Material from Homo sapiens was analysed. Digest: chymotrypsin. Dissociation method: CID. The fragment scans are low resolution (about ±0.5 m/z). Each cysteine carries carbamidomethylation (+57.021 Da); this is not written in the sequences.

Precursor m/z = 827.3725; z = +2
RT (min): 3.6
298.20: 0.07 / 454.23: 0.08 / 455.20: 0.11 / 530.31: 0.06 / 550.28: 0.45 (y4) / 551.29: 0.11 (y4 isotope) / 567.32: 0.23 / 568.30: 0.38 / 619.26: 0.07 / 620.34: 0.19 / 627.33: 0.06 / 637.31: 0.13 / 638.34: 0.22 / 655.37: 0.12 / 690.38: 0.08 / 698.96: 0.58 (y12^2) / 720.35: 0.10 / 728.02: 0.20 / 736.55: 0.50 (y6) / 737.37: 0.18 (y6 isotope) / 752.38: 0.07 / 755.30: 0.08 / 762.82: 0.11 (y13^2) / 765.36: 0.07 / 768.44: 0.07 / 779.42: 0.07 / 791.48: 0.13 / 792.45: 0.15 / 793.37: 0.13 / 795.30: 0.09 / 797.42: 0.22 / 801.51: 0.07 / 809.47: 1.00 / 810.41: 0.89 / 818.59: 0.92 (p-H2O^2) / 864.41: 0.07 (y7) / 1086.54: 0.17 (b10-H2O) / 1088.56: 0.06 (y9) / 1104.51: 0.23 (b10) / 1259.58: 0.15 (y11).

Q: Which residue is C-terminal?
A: Y, that is, tyrosine.

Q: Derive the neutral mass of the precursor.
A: Multiplying (m/z − 1.00728) by 2 gives a neutral mass of 1652.730 Da.

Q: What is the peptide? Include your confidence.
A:
  EKHGNSHQGEPRDY (prob. 0.99)

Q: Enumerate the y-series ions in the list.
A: y4, y6, y7, y9, y11, y12 and y13.

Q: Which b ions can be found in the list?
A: b10.

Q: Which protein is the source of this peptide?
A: Keratin, type I cytoskeletal 10 (KRT10, P13645), residues 183 to 196.

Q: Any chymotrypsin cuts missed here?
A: Zero missed sites.